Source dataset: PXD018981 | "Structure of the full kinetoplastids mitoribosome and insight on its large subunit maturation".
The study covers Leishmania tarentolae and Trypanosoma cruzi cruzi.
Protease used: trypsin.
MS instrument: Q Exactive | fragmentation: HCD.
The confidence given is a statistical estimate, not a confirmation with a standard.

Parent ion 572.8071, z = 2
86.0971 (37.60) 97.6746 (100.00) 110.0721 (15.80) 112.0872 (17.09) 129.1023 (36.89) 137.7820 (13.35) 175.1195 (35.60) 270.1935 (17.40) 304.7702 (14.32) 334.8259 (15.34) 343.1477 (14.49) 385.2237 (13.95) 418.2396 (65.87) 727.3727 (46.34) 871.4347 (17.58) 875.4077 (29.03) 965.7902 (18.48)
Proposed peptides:
- LRDLGGDSGVR (99%)
Mods: none | Formula: C46H81N17O17 | Calculated monoisotopic mass: 1143.5996 Da | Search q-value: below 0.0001 | From protein: DUF4139 domain-containing protein (LtaPh_3010400, A0A640KT96) | Observed mass: 1143.600 Da
What each peak is: 418.2396 (y4); 727.3727 (b7); 86.0971 (Imm-L/I); 175.1195 (y1); 875.4077 (y9); 871.4347 (b9); 270.1935 (b2); 112.0872 (Imm-R-NH3); 385.2237 (b3)